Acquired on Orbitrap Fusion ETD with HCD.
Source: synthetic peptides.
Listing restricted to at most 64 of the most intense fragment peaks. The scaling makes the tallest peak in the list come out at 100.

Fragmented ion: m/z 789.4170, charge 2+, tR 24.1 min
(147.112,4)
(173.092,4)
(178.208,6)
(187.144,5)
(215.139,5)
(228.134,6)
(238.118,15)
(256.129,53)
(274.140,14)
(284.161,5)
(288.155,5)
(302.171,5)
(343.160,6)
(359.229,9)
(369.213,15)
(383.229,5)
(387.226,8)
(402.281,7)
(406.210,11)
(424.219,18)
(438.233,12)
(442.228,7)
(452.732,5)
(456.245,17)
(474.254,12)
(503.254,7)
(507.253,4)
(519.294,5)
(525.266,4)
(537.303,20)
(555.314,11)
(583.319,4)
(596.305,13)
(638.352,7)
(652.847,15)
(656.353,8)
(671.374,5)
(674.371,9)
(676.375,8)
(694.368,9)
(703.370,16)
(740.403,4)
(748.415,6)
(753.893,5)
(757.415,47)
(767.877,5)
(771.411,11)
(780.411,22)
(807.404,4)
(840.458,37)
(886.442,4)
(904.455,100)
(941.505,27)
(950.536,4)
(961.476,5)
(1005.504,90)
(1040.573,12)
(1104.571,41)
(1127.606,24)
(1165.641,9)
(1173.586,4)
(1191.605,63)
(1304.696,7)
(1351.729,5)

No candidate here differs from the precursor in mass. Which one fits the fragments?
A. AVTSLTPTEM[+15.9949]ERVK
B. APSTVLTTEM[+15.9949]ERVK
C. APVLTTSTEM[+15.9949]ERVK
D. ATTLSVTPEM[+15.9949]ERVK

Answer D: ATTLSVTPEM[+15.9949]ERVK. b and y ions with a match: 7 for A, 7 for B, 5 for C and 19 for D.

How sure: near certain, 99%
Explained peaks: y(1) = 147.112 | b(2) = 173.092 | internal TL-CO = 187.144 | internal TL = 215.139 | b(3)-H2O = 256.129 | b(3) = 274.140 | internal TLS-H2O = 284.161 | internal SVT = 288.155 | internal TLS = 302.171 | a(4) = 359.229 | b(4)-H2O = 369.213 | b(4) = 387.226 | y(3) = 402.281 | y(7) 2+ = 452.732 | b(5)-H2O = 456.245 | b(5) = 474.254 | y(8) 2+ = 503.254 | b(6)-H2O = 555.314 | y(10) 2+ = 596.305 | y(11) 2+ = 652.847 | y(12)-CH4SO 2+ = 671.374 | b(7) = 674.371 | y(12)-H2O 2+ = 694.368 | y(12) 2+ = 703.370 | y(13) 2+ = 753.893 | parent-CH4SO 2+ = 757.415 | parent-H2O 2+ = 780.411 | y(6) = 807.404 | y(7)-CH4SO = 840.458 | y(7)-H2O = 886.442 | y(7) = 904.455 | y(8)-CH4SO = 941.505 | y(8) = 1005.504 | y(9)-CH4SO = 1040.573 | y(9) = 1104.571 | y(10)-CH4SO = 1127.606 | y(10)-H2O = 1173.586 | y(10) = 1191.605 | y(11) = 1304.696